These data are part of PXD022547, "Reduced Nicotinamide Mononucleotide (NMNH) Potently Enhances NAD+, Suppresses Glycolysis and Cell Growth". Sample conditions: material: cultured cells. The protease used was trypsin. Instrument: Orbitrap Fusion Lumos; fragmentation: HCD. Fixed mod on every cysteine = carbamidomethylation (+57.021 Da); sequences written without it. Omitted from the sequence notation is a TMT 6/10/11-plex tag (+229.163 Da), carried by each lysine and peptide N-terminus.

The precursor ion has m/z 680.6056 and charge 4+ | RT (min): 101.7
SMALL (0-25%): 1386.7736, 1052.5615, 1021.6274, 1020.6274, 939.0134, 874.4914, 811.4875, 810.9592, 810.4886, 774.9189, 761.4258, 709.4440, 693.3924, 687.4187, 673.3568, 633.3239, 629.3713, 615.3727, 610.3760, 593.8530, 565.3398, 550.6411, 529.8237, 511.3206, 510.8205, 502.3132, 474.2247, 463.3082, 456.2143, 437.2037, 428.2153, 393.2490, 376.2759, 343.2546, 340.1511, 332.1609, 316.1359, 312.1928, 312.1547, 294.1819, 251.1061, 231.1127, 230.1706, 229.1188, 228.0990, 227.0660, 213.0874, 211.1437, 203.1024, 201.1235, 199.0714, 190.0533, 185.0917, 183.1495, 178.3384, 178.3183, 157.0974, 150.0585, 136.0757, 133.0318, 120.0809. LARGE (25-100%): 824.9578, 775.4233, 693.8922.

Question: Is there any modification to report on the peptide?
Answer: No modification to report.

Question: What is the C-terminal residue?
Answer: Methionine, i.e. M.

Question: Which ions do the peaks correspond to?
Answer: 693.89 b9²⁺; 775.42 b10²⁺; 824.96 b11²⁺; 136.08 immonium Y; 629.37 b8²⁺; 529.82 b5²⁺; 593.85 b7²⁺; 120.08 immonium F; 463.31 b4-H2O²⁺; 251.11 y2; 874.49 b12²⁺; 150.06 y1; 939.01 b13²⁺; 230.17 intact tag; 229.12 VE internal; 565.34 b6²⁺; 185.09 TT-H2O internal; 1386.77 b9; 201.12 VE-CO internal; 203.10 TT internal; 1052.56 b16-H2O²⁺; 343.25 b1; 157.10 GV internal

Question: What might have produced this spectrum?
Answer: IKWGDAGAEYVVESTGVFTTM, 0.99

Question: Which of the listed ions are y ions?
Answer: y1 and y2.

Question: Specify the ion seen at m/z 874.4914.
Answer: The peak at m/z 874.4914 comes from b12²⁺, that is, the first 12 residues (IKWGDAGAEYVV), charge 2+.

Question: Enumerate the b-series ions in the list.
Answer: b1, b5, b6, b7, b8, b9, b10, b11, b12 and b13.